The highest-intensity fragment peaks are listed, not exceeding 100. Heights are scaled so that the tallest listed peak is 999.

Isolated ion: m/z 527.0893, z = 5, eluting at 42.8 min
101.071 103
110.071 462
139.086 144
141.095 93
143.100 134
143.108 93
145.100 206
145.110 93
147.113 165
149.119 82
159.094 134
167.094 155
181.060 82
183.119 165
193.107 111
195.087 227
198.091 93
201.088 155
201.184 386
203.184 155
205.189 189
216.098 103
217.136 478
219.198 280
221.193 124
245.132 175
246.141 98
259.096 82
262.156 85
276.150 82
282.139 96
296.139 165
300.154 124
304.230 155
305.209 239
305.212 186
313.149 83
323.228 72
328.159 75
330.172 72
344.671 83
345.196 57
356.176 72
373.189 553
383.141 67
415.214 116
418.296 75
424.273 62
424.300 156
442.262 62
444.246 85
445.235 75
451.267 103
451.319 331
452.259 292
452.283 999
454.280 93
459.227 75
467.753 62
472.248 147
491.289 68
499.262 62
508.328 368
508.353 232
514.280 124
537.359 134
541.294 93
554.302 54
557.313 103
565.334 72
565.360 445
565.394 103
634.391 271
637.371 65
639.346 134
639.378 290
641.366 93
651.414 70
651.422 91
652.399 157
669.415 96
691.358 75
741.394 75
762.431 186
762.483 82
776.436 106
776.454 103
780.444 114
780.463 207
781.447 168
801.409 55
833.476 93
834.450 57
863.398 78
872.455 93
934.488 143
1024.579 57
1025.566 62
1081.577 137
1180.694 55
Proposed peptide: [iTRAQ8plex]-FLSQPFQVAEVFTGHMGK[iTRAQ8plex] - 99%
Formula: C108[13C]14H187N29[15N]2O31S | Precursor mass error: -1.5 ppm | Bond coverage: 11 of 17 | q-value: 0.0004 | Order not fixed by the main ion series: P5-F6, Q7-V11, M16-G17
Peak assignments:
imm(Q) 101.071
imm(H) 110.071
internal VAE 300.154
tag ion 305.212
internal SQP 313.149
internal QPF 373.189
y1 451.319
b1 452.283
y6²⁺ 467.753
y7²⁺ 541.294
b2 565.360
b3-H2O 634.391
y3 639.378
b3 652.399
b4-H2O 762.431
y4 776.436
b4 780.463
y5 833.476
b6 1024.579
y7 1081.577

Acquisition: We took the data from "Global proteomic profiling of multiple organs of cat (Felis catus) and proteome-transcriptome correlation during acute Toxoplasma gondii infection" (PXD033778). Species sampled: Felis catus. Experimental condition: time: 7 days post-infection. Peptides were generated by digestion with trypsin. Which instrument? TripleTOF 5600.